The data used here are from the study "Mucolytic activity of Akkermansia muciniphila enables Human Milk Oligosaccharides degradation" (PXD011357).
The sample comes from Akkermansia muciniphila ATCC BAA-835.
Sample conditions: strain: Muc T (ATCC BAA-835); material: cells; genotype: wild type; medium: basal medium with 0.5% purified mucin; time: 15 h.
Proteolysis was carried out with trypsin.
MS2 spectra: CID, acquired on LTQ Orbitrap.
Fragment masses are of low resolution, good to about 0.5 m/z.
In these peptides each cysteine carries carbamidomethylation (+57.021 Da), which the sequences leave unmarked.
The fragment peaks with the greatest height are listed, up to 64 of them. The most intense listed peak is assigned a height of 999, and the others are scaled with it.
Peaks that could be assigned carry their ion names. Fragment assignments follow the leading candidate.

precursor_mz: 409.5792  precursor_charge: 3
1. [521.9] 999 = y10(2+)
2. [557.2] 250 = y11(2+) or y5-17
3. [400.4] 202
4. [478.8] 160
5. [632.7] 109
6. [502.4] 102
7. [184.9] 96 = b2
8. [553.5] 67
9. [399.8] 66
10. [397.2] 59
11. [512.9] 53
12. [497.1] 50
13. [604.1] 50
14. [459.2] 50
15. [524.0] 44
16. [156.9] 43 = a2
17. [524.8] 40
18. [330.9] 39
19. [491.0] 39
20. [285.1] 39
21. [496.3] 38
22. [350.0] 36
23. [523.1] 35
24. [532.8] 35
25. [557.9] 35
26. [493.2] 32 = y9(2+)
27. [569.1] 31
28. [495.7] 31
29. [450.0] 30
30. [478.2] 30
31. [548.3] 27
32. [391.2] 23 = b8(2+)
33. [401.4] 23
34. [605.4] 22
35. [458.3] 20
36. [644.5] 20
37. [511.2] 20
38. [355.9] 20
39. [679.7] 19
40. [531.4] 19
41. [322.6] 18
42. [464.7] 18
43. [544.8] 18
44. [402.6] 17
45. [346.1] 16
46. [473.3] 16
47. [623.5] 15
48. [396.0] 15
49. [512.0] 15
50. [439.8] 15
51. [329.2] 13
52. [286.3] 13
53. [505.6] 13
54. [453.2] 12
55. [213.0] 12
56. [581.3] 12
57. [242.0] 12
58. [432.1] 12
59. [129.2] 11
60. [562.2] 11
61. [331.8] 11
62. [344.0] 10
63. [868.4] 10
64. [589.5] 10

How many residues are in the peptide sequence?
12 residues long.

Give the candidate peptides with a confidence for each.
LAGSARPQISVK
Assignment confidence: 98%

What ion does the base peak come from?
m/z 521.9, ion y10(2+), the last 10 residues (GSARPQISVK), charge 2+.

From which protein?
exo-alpha-sialidase (Amuc_1835, B2UN42), residues 253 to 264.

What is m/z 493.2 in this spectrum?
That peak, m/z 493.2, is y9(2+): the last 9 residues (SARPQISVK), charge 2+.

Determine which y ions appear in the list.
y9 and y10.